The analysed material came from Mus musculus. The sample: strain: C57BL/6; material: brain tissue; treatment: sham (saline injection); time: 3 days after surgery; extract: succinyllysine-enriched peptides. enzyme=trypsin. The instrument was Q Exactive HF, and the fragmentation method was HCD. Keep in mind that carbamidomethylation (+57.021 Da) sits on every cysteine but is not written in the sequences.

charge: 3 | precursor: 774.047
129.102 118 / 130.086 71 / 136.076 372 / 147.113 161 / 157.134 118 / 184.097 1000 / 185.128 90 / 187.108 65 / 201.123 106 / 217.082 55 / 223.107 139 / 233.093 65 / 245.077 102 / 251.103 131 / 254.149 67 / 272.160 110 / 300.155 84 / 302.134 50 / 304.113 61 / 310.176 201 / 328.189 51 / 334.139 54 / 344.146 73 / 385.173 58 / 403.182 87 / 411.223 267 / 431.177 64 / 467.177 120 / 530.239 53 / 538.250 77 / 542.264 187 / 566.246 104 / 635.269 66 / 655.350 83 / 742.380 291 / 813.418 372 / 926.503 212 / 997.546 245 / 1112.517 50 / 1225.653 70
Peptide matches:
#1 YSTDVSVDEVK[+100.0160]ALASLMTYK [99%]
Molecular formula: C102H162N22O37S
Theoretical neutral mass: 2319.1192 Da
Matched intensity: 80%
Bonds covered: 13 of 19
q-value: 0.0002
Protein match: Glutamate dehydrogenase 1, mitochondrial (Glud1, P26443)
Species: Mus musculus
Precursor neutral mass: 2319.119 Da
Order not fixed by the main ion series: Y1-S2, T3-D4, S6-V10
Assigned peaks: imm(Y) = 136.076; y7 = 813.418; y6 = 742.380; y3 = 411.223; y9 = 997.546; y8 = 926.503; y2 = 310.176; y4 = 542.264; y1 = 147.113; a2 = 223.107; b2 = 251.103; b4 = 467.177; y1-H2O = 129.102; internal AL-CO = 157.134; internal LAS = 272.160; internal SL = 201.123; b5 = 566.246; internal DE = 245.077; internal AL = 185.128; internal STDV = 403.182; internal K[+100.0160]A = 300.155; y5 = 655.350; a5 = 538.250; internal VDE = 344.146; y1-NH3 = 130.086; y10 = 1225.653; internal LAS-H2O = 254.149; b6-H2O = 635.269; b2-H2O = 233.093; internal VS = 187.108; internal SVDE = 431.177; internal STD = 304.113; internal TD = 217.082; b3-H2O = 334.139; internal VK[+100.0160] = 328.189; internal DVS = 302.134